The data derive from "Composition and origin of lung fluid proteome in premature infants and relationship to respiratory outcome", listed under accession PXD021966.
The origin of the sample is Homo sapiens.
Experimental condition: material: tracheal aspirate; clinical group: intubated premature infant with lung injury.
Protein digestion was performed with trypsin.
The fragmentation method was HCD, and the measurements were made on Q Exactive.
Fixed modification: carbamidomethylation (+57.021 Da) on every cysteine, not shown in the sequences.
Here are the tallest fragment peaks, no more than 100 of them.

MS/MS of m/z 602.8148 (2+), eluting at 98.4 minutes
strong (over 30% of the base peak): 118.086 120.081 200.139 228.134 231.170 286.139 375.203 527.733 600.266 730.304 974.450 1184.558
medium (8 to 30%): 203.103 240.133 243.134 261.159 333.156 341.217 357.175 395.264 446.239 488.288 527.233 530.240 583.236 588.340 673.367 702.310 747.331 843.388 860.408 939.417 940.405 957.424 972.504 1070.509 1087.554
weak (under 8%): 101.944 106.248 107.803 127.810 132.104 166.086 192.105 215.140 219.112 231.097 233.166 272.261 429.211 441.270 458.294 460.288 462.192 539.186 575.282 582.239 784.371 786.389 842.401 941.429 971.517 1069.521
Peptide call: GDLENAFLNLV - 99%
Molecular formula: C54H85N13O18
Theoretical neutral mass: 1203.6136 Da
Mass error: +1.2 ppm
Backbone bonds with an ion: 6 of 10
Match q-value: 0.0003
Observed mass: 1203.615 Da
Cleavage: one end was not made by the enzyme
Identified fragments:
mz,ion
118.086,y1+
120.081,immonium F
200.139,LN-CO internal
215.140,LE-CO internal
219.112,AF internal
228.134,LN internal
231.170,y2+
233.166,FL-CO internal
243.134,LE internal
261.159,FL internal
286.139,b3+
333.156,NAF internal
341.217,LNL internal
357.175,LEN internal
375.203,FLN internal
441.270,y4-NH3+
446.239,NAFL internal
458.294,y4+
488.288,FLNL internal
583.236,b6-NH3+
588.340,y5-NH3+
600.266,b6+
730.304,b7-NH3+
747.331,b7+
842.401,b8-H2O+
843.388,b8-NH3+
860.408,b8+
957.424,b9-NH3+
974.450,b9+
1069.521,b10-H2O+
1070.509,b10-NH3+
1087.554,b10+